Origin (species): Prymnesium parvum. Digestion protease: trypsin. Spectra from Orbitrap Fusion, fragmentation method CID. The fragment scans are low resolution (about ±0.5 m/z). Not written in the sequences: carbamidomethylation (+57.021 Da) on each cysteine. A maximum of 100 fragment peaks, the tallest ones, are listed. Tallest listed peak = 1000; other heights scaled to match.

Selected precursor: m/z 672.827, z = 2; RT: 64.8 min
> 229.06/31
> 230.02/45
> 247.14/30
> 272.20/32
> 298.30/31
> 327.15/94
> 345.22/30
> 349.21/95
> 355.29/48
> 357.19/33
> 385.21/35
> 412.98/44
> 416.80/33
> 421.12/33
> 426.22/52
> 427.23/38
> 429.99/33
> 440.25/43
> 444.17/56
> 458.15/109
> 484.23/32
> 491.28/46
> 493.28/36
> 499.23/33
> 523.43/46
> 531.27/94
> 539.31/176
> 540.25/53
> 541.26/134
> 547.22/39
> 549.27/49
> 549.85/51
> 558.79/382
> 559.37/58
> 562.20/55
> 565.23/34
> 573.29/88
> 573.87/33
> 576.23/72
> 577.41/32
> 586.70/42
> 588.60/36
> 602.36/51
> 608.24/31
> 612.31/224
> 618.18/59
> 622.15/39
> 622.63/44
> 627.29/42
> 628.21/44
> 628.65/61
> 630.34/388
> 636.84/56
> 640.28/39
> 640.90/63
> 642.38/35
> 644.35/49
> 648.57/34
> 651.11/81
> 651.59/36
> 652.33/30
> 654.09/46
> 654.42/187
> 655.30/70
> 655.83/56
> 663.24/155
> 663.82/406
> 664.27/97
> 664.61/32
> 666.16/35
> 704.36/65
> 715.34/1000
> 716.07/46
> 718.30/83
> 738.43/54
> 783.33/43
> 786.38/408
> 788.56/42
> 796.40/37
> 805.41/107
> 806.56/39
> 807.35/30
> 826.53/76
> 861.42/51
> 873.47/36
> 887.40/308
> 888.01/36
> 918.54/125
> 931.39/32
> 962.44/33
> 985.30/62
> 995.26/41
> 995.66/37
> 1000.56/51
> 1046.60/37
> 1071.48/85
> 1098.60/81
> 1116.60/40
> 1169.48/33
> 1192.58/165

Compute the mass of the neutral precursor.
Subtract 1.00728 from the m/z and multiply the result by 2: 1343.639 Da.

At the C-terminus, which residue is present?
Arginine, symbol R.

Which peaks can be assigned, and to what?
ion	m/z
y5	531.27
y6	618.18
y7	715.34
y8	786.38
y9	887.40
y10	1000.56
y11	1071.48
b3	345.22
b4	458.15
b5	559.37
b6	630.34
y7-H2O++	349.21
b3-H2O	327.15
b4-H2O	440.25
b5-H2O	541.26
b6-H2O	612.31
b8-H2O	796.40
a6	602.36
precursor-H2O++	663.82

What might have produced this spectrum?
WSALTAPSPSDGR (very strong)

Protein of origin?
SOUL heme-binding protein (AB1Y20_010728, A0AB34IQI0), residues 266 to 278.

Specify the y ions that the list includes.
y5, y6, y7, y8, y9, y10 and y11.

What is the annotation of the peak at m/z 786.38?
m/z 786.38: y8, the last 8 residues (APSPSDGR), charge 1+.

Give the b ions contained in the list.
b3, b4, b5 and b6.